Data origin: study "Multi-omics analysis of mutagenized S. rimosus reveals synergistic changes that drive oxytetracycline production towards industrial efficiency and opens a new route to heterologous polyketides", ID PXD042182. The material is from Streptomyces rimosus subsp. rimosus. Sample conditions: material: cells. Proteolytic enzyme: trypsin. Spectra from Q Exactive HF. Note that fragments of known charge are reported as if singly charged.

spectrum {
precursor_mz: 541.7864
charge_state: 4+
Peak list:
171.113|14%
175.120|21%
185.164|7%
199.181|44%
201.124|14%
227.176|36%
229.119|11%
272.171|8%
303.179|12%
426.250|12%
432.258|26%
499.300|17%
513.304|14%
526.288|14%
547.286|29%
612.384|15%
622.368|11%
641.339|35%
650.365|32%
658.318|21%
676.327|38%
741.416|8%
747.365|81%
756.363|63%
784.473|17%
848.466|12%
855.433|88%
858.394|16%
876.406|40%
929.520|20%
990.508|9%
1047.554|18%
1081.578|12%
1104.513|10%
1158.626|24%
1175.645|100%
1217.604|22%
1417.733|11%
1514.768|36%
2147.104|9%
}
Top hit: KGEVVHPTVIDIEAEDKER (0.99)
Calculated mass: 2163.1172 Da | Share of listed intensity explained: 59% | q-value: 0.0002 | Protein: DNA gyrase subunit B (gyrBR2, A0ABY3Z3I6) | Position in protein: 275-293 | Taxon: Streptomyces rimosus
Labelled peaks:
  1175.645 b(11)
  747.365 y(6)
  876.406 y(7)
  676.327 y(5)
  1514.768 y(13)
  650.365 b(6)
  547.286 y(4)
  432.258 y(3)
  1158.626 b(11)-NH3
  1217.604 y(10)
  175.120 y(1)
  658.318 y(5)-H2O
  929.520 b(9)-H2O
  858.394 y(7)-H2O
  201.124 internal TV
  513.304 b(5)
  526.288 internal PTVID
  848.466 b(8)
  622.368 a(6)
  229.119 internal EV
  1417.733 y(12)
  1104.513 y(9)